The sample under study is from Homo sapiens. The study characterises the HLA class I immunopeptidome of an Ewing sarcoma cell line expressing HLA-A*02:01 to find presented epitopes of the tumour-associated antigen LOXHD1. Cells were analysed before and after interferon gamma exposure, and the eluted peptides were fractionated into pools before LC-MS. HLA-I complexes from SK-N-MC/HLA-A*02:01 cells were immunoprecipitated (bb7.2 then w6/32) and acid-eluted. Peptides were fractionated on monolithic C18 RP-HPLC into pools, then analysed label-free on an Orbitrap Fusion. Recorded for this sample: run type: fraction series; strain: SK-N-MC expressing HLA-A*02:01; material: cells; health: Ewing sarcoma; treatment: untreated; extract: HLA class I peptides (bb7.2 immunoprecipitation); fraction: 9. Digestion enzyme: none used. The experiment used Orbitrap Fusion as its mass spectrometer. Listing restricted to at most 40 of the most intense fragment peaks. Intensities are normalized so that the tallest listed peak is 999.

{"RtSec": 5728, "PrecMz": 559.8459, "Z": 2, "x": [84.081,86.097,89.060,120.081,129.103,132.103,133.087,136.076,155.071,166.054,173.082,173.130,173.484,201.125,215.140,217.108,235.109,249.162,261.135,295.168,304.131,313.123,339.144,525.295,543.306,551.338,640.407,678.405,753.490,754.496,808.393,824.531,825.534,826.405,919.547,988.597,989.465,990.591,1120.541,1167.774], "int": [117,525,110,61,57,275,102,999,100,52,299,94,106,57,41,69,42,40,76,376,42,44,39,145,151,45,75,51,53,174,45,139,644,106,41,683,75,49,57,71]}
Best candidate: KILDIGLAYI
Certainty: 0.99
PTMs: none | Elemental formula: C54H91N11O14 | Mass error: +2.3 ppm | Matched intensity: 43% | Protein: Vacuolar protein sorting-associated protein 41 homolog (VPS41, P49754) | Neutral mass: 1117.677 Da | Residues the ladder does not order: I2-G6
Interpreted peaks:
84.081,Imm-K-17
86.097,Imm-L/I
132.103,y1
136.076,Imm-Y
235.109,internal AY
295.168,y2
551.338,precursor-17(2+)
640.407,b6
753.490,b7
824.531,b8
990.591,y9